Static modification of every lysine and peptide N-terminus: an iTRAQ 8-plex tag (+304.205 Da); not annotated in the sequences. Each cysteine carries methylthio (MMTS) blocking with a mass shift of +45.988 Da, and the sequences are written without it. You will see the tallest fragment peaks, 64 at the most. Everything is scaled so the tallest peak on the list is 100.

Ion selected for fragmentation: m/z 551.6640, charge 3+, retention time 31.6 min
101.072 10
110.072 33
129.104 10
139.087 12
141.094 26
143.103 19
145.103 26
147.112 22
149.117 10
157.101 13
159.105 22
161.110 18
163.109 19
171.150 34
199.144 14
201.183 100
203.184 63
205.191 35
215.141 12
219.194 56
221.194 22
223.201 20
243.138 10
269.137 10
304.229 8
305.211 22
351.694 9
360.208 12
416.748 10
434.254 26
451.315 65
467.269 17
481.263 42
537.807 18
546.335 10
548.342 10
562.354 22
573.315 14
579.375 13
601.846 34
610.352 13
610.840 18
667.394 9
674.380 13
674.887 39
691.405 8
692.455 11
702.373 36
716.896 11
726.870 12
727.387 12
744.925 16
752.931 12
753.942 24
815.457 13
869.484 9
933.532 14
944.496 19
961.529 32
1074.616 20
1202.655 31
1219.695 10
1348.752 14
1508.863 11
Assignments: y1 +K (451.32), y2 +Q (579.38), y3 +L (692.46), b1 +E (434.25), b3^2 +RE (360.21), b4^2 +L (416.75), b5 +E (961.53), b5^2 (481.26), b6 +L (1074.62), b6^2 (537.81), b7 +Q (1202.66), b7^2 (601.85), b3-17 (702.37), b3-17^2 (351.69), b4-17 (815.46), b5-17 (944.50), a2 (562.35), a3 (691.41), a5 (933.53), imm. Q (101.07), whole tag (305.21)
Proposed peptide: ERELELQK
Confidence in the match: near certain, 99%
Calculated mass: 1651.9718 Da; Precursor error: -1.0 ppm; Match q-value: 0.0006; Species: Homo sapiens; Observed mass: 1651.970 Da

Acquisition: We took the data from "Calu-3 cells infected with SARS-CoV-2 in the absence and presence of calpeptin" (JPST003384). organism=Homo sapiens. Sample details: strain: Calu-3; material: cells. The sample was digested using trypsin. Note that the instrument was TripleTOF 5600.